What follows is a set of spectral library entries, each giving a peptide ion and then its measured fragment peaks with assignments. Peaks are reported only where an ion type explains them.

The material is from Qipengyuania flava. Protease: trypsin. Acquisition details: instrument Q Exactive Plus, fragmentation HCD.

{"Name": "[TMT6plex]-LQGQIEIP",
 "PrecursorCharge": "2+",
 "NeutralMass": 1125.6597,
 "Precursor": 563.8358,
 "x": [101.071, 102.055, 116.071, 229.154, 230.170, 315.259, 343.253, 471.310, 528.336, 628.400, 656.392, 741.483, 769.474, 870.521, 898.518],
 "y": [30, 22, 71, 7, 93, 6, 22, 26, 6, 9, 86, 4, 36, 12, 100],
 "ann": ["imm. Q", "imm. E", "y1", "y2", "tag ion", "a1", "b1", "b2", "b3", "a4", "b4", "a5", "b5", "a6", "b6"]}
ID confidence: near certain

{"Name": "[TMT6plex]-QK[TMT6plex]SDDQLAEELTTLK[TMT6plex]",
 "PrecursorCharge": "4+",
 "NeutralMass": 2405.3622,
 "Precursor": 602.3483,
 "x": [101.071, 102.055, 175.106, 185.092, 187.144, 197.128, 201.086, 203.102, 215.139, 225.123, 230.170, 241.081, 243.134, 259.092, 326.171, 330.128, 344.181, 359.249, 376.275, 459.273, 489.359, 516.789, 572.395, 580.818, 590.407, 628.850, 637.361, 672.879, 691.454, 728.892, 737.399, 774.527, 793.412, 801.920, 804.535, 858.462, 858.962, 899.979, 1032.562],
 "y": [5, 20, 2, 10, 10, 7, 8, 3, 9, 2, 35, 2, 2, 7, 3, 2, 2, 2, 100, 13, 65, 50, 2, 73, 35, 2, 57, 55, 31, 2, 61, 5, 2, 64, 2, 5, 5, 5, 2],
 "ann": ["imm. Q", "imm. E", "internal-TT-CO", "internal-TT-H2O", "internal-LT-CO", "internal-LT-H2O", "internal-AE", "internal-TT", "internal-LT", "internal-EL-H2O", "tag ion", "internal-EE-H2O", "internal-EL", "internal-EE", "internal-ELT-H2O", "internal-AEE", "internal-ELT", "y1-NH3", "y1", "b4²⁺", "y2", "b5²⁺", "y3-H2O", "b6²⁺", "y3", "b7-NH3²⁺", "b7²⁺", "b8²⁺", "y4", "b9-NH3²⁺", "b9²⁺", "a3", "b10-NH3²⁺", "b10²⁺", "y5", "b11²⁺", "b11²⁺ 13C", "b12-H2O²⁺", "b5"]}
ID confidence: near certain

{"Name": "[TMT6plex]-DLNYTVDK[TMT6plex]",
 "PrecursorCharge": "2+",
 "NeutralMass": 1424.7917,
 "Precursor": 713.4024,
 "x": [136.075, 230.170, 345.196, 376.275, 430.284, 458.280, 491.303, 544.326, 572.322, 590.374, 691.418, 704.393, 707.390, 735.381, 836.429, 854.478, 935.499, 968.522, 1050.531, 1081.604],
 "y": [11, 100, 32, 66, 10, 13, 15, 4, 22, 9, 15, 14, 7, 7, 11, 9, 7, 9, 22, 7],
 "ann": ["imm. Y", "tag ion", "b1", "y1", "a2", "b2", "y2", "a3", "b3", "y3", "y4", "precursor-H2O²⁺", "a4", "b4", "b5", "y5", "b6", "y6", "b7", "y7"]}
ID confidence: near certain

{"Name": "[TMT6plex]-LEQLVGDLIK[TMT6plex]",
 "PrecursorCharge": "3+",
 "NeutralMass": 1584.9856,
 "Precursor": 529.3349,
 "x": [101.071, 102.055, 173.055, 201.123, 229.118, 230.169, 272.123, 286.139, 315.258, 343.254, 376.275, 472.296, 489.361, 572.357, 600.354, 602.442, 713.438, 717.472, 774.491, 812.506, 869.529, 873.552, 984.553, 1097.628],
 "y": [4, 16, 1, 7, 25, 25, 8, 4, 8, 20, 100, 25, 71, 8, 96, 20, 77, 9, 38, 9, 2, 4, 40, 4],
 "ann": ["imm. Q", "imm. E", "internal-GD", "internal-DL-CO", "internal-DL", "tag ion", "internal-VGD", "internal-GDL", "a1", "b1", "y1", "b2", "y2", "a3", "b3", "y3", "b4", "y4", "y5", "b5", "b6", "y6", "b7", "b8"]}
ID confidence: near certain

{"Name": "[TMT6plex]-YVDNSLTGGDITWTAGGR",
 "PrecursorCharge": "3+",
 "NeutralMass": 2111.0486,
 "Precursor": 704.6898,
 "x": [158.092, 159.076, 159.092, 173.128, 175.117, 201.123, 215.112, 215.139, 216.097, 230.077, 230.169, 232.140, 260.140, 272.135, 288.133, 289.162, 315.164, 331.124, 343.171, 360.198, 365.238, 387.189, 393.232, 416.216, 461.246, 464.308, 492.301, 607.327, 647.324, 693.376, 721.370, 730.366, 748.370, 780.409, 790.390, 808.402, 861.457, 893.488, 903.479, 904.465, 921.484, 976.487, 1022.529, 1033.503, 1090.524, 1191.574, 1251.613],
 "y": [10, 13, 15, 6, 13, 8, 2, 10, 9, 12, 25, 4, 4, 4, 6, 21, 4, 24, 8, 30, 8, 4, 18, 4, 44, 3, 14, 55, 56, 3, 43, 4, 78, 21, 38, 100, 25, 12, 4, 4, 31, 14, 11, 19, 35, 39, 27],
 "ann": ["y1-NH3", "internal-TG", "imm. W", "internal-SL-CO", "y1", "internal-SL", "y2-NH3", "internal-LT", "internal-TGG", "internal-DN", "tag ion", "y2", "internal-TW-CO", "y3-NH3", "internal-TW", "y3", "y6-H2O²⁺", "internal-TGGD", "y4-NH3", "y4", "a1", "internal-GDIT", "b1", "internal-NSLT", "y5", "a2", "b2", "b3", "y6", "a4", "b4", "y7-H2O", "y7", "a5", "b5-H2O", "b5", "y8", "a6", "b6-H2O", "b6-NH3", "b6", "y9", "b7", "y10", "y11", "y12", "b10"]}
ID confidence: near certain

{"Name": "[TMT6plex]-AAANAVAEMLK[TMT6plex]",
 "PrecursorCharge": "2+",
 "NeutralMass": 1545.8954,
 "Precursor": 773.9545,
 "x": [104.053, 158.092, 186.087, 230.170, 273.212, 301.207, 328.161, 344.250, 359.250, 372.243, 376.275, 415.287, 443.281, 489.357, 557.326, 600.366, 620.400, 628.359, 710.405, 727.430, 749.440, 764.948, 765.442, 798.464, 820.480, 919.549, 927.512, 990.586, 1058.548, 1104.621, 1171.621, 1175.657, 1246.696],
 "y": [2, 3, 3, 100, 16, 33, 3, 10, 2, 31, 46, 12, 23, 23, 26, 7, 22, 43, 2, 37, 11, 10, 22, 19, 33, 18, 22, 14, 13, 14, 8, 12, 14],
 "ann": ["imm. M", "internal-AN-CO", "internal-AN", "tag ion", "a1", "b1", "internal-AANA", "a2", "y1-NH3", "b2", "y1", "a3", "b3", "y2", "b4", "a5", "y3", "b5", "b6-NH3", "b6", "y4", "precursor-H2O²⁺", "precursor-NH3²⁺", "b7", "y5", "y6", "b8", "y7", "b9", "y8", "b10", "y9", "y10"]}
ID confidence: near certain